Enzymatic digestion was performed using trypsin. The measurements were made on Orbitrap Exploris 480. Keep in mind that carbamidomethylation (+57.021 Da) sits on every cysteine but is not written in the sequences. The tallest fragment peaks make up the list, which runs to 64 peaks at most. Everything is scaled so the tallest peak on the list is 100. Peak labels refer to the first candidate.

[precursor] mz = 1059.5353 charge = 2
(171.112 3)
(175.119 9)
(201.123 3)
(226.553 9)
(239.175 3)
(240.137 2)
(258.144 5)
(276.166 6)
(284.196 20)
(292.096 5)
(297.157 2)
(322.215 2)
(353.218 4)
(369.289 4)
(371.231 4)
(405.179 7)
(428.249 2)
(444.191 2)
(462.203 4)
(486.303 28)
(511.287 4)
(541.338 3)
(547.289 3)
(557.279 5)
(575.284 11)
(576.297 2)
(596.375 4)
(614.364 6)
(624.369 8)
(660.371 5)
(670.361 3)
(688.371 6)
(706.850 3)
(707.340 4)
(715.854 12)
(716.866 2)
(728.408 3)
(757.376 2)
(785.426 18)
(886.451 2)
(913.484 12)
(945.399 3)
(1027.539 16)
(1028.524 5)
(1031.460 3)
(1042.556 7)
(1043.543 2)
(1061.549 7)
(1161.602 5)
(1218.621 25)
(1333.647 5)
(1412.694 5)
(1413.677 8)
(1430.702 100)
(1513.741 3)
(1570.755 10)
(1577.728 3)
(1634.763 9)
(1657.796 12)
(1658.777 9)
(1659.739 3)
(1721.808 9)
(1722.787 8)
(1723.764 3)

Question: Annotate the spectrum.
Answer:
175.12: y1
276.17: y2
486.30: y4
614.36: y5
728.41: y6
913.48: y8
1161.60: y10
1218.62: y11
1430.70: y13
715.85: y13^2+
1577.73: y14
1634.76: y15
1721.81: y16
171.11: b2
284.20: b3
541.34: b6
688.37: b7
785.43: b8
1333.65: b13
1412.69: y13-18
1413.68: y13-17
706.85: y13-18^2+
707.34: y13-17^2+
1513.74: y14-64
1570.76: y15-64
1657.80: y16-64
624.37: b7-64
670.36: b7-18
660.37: a7
1027.54: prec-64^2+
201.12: internal LS
258.14: internal LSG
292.10: internal SGM(ox)
371.23: internal GILS
405.18: internal LSGM(ox)

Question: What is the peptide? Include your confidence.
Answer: LGILSGM(ox)PDGTFQGNQPLTR
Assignment confidence: 0.99
Competing matches: nothing close

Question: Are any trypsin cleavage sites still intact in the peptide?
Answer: Missed sites: 0.

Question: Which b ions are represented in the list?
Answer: b2, b3, b6, b7, b8 and b13.

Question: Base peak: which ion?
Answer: m/z 1430.702 is due to y13, that is, the last 13 residues (PDGTFQGNQPLTR), charge 1+.